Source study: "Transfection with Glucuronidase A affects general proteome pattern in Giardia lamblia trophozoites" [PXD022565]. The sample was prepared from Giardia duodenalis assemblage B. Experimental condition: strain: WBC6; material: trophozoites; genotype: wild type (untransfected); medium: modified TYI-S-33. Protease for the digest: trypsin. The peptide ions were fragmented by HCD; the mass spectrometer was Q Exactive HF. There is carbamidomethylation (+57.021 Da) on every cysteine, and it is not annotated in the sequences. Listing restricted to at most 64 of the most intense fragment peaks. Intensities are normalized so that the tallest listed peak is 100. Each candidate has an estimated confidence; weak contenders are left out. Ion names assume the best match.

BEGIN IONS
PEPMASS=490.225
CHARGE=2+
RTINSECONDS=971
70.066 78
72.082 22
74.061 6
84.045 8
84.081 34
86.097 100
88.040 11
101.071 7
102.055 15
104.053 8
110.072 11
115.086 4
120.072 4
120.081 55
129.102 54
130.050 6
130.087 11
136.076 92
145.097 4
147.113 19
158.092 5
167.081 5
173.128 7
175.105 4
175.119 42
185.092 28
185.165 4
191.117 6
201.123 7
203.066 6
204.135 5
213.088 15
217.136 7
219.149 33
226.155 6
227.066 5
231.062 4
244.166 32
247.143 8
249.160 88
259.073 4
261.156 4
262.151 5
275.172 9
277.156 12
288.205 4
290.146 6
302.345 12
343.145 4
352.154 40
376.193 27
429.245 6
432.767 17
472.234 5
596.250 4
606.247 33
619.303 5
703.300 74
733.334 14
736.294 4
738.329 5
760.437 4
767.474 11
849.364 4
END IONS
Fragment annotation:
immonium P 70.066
immonium L/I 86.097
immonium D 88.040
immonium Y 136.076
y(1)-NH3 158.092
y(1) 175.119
internal-PD-CO 185.092
internal-DD-CO 203.066
internal-PD 213.088
internal-DD 231.062
a(2) 249.160
b(2) 277.156
y(7)-H2O^2 343.145
y(7)^2 352.154
y(4) 376.193
y(6) 606.247
y(7) 703.300
Call: YLPDDGSGR
How sure: 80%
Other candidates: something unlisted [20%]